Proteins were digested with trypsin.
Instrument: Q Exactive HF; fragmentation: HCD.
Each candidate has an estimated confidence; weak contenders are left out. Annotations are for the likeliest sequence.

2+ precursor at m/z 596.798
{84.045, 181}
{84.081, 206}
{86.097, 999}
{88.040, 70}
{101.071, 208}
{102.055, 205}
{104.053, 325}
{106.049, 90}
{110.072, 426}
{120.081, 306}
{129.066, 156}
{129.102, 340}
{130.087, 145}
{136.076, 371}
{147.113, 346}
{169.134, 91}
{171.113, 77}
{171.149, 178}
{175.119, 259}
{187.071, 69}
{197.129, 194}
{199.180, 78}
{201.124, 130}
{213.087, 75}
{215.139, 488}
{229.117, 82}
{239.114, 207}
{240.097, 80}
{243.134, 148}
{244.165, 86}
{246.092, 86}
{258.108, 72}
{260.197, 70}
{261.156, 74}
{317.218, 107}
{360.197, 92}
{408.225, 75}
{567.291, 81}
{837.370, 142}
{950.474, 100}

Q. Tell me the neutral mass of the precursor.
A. The expression (m/z − 1.00728) × 2 evaluates to 1191.581 Da.

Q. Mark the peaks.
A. [(86.097, "imm. L/I"), (215.139, "a2"), (147.113, "y1"), (129.102, "y1-H2O"), (120.081, "imm. F"), (84.081, "imm. K-NH3"), (102.055, "a1"), (84.045, "imm. E-H2O"), (243.134, "b2"), (130.087, "y1-NH3"), (837.370, "y7"), (171.113, "internal IG"), (408.225, "y3"), (261.156, "y2")]

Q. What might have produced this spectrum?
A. EIIGNEEFNK (99%)

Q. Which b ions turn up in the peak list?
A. b2.

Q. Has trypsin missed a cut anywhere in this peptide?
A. The peptide contains none.

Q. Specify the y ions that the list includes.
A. y1, y2, y3 and y7.

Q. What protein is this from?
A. glucuronosyltransferase (ugt-1, Q17403, Caenorhabditis elegans), residues 433 to 442.